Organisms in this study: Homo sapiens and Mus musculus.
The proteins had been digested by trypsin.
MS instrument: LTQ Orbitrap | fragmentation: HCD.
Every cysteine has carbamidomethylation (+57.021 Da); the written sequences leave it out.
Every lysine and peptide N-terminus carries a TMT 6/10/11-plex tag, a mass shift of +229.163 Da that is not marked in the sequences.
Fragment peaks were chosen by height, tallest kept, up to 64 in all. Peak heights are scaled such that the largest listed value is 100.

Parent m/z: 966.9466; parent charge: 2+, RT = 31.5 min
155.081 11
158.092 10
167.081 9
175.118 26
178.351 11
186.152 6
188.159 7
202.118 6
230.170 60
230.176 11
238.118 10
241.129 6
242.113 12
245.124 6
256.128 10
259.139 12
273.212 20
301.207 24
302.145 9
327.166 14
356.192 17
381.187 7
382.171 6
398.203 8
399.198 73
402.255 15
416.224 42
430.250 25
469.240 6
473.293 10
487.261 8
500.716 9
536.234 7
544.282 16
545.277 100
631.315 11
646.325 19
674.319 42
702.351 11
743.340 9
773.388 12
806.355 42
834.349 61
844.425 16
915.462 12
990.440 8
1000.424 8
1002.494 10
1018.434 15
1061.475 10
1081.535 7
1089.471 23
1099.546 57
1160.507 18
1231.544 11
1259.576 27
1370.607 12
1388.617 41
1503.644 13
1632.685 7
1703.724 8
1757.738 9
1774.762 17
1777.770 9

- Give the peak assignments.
  155.081	int(PG)
158.092	y1-NH3+
175.118	y1+
230.170	tag ion
238.118	int(PSA-H2O)
242.113	int(PGS)
245.124	y2-NH3+
256.128	int(PSA)
273.212	a1+
301.207	b1+
302.145	y3-NH3+
327.166	int(PSAA)
398.203	int(PSAAA)
399.198	y4-NH3+
402.255	a2+
416.224	y4+
430.250	b2+
469.240	int(PSAAAA)
487.261	y5+
544.282	y6+
545.277	b3+
631.315	y7+
646.325	a4+
674.319	b4+
702.351	y8+
773.388	y9+
806.355	a5+
834.349	b5+
844.425	y10+
915.462	y11+
990.440	a7+
1000.424	b7-H2O+
1002.494	y12+
1018.434	b7+
1061.475	a8+
1081.535	y13-H2O+
1089.471	b8+
1099.546	y13+
1160.507	b9+
1231.544	b10+
1259.576	y14+
1370.607	y15-H2O+
1388.617	y15+
1503.644	y16+
1632.685	y17+

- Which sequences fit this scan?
  AEDECPSAAAASGAPGSR (99%)

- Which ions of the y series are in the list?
  y1, y4, y5, y6, y7, y8, y9, y10, y11, y12, y13, y14, y15, y16 and y17.

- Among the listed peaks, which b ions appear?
  b1, b2, b3, b4, b5, b7, b8, b9 and b10.